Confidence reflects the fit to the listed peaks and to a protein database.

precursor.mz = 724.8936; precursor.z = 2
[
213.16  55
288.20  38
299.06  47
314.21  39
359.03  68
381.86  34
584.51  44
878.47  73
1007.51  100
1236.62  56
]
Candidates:
* VLTQEDFQK(lac)IR: likely, 75%
Peak assignments: 213.16 is b2; 288.20 is y2; 314.21 is b3; 878.47 is y6; 1007.51 is y7; 1236.62 is y9

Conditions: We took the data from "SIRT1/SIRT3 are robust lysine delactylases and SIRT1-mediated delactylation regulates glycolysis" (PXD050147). The analysed material came from Homo sapiens. The study asks whether the sirtuins SIRT1 and SIRT3 remove lysine lactylation (Kla) and which proteins they target. Proteins from wild-type, SIRT1 knockout and SIRT3 knockout HepG2 cells were digested, and lactylated or acetylated peptides were enriched with pan-specific antibodies and quantified. Sample conditions: strain: HepG2; material: cells; health: hepatoblastoma; genotype: wild type; extract: lysine lactylation peptide enrichment (pan anti-Kla). Cleaved with trypsin. These are HCD spectra acquired on Q Exactive HF.